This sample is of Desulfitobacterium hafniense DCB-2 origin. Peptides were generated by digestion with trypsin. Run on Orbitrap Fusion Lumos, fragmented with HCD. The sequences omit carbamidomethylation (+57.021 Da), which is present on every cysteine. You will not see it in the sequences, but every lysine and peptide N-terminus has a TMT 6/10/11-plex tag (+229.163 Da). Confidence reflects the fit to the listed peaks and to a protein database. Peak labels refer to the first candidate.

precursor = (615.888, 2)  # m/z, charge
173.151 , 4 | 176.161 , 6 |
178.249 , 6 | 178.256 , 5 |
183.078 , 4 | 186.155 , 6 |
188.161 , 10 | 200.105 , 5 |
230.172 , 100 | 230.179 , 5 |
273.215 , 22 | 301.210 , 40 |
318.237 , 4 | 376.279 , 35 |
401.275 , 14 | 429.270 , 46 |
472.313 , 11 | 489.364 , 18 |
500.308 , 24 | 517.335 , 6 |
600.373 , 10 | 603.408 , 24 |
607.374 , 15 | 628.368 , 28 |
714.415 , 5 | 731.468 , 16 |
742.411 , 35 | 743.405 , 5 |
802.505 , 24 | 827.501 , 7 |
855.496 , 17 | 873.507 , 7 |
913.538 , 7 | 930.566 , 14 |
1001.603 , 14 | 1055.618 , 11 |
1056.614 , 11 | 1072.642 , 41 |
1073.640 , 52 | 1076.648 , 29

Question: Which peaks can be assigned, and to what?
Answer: 376.279 (y1), 489.364 (y2), 603.408 (y3), 731.468 (y4), 802.505 (y5), 930.566 (y6), 301.210 (b1), 429.270 (b2), 500.308 (b3), 628.368 (b4), 742.411 (b5), 855.496 (b6), 913.538 (y6-NH3), 273.215 (a1), 401.275 (a2), 472.313 (a3), 600.373 (a4), 714.415 (a5), 827.501 (a6), 607.374 (p-NH3++), 200.105 (int(QA)), 230.172 (cleaved tag)

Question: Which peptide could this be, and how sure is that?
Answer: AQAQNLK
Confidence: 0.99
Not ruled out: nothing close

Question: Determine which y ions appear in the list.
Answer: y1, y2, y3, y4, y5 and y6.

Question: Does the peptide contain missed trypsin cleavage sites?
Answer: No, none.

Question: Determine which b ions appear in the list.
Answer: b1, b2, b3, b4, b5 and b6.